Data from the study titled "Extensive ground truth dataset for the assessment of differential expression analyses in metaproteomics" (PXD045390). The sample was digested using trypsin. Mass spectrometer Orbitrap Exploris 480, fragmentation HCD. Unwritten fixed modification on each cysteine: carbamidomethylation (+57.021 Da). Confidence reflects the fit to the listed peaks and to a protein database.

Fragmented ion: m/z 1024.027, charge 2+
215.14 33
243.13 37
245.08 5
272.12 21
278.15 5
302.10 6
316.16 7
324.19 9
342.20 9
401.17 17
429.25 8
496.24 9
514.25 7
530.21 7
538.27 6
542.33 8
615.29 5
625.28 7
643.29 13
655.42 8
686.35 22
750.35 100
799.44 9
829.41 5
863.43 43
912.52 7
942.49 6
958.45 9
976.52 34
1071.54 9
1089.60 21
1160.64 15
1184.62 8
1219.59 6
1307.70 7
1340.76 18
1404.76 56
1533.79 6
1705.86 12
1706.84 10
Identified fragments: 278.15 y2 +MK, 538.27 y4 +M(+15.99)I, 750.35 y6 +PD, 863.43 y7 +L, 976.52 y8 +L, 1089.60 y9 +L, 1160.64 y10 +A, 1307.70 y11 +F, 1404.76 y12 +P, 1705.86 y15 +GDE, 243.13 b2 +EI, 342.20 b3 +V, 514.25 b5 +GD, 643.29 b6 +E, 958.45 b9 +PFA, 1071.54 b10 +L, 1184.62 b11 +L, 686.35 y6-CH4SO, 799.44 y7-CH4SO, 912.52 y8-CH4SO, 1340.76 y12-CH4SO, 324.19 b3-H2O, 496.24 b5-H2O, 625.28 b6-H2O, 215.14 a2, 615.29 a6, 245.08 DE internal, 272.12 VGD internal, 302.10 GDE internal, 316.16 PFA internal, 401.17 VGDE internal, 429.25 PFAL internal, 542.33 PFALL internal, 655.42 PFALLL internal
Ranking:
#1 EIVGDEPFALLLPDM(+15.99)IMK	fairly high
#2 EIVGDEPFALLLPDMIM(+15.99)K	very low
The peaks do not settle the modification site.
Elemental formula: C93H151N19O28S2; Calculated monoisotopic mass: 2046.0417 Da; Intensity explained: 94%; Backbone bonds with an ion: 12 of 17; Neutral mass: 2046.039 Da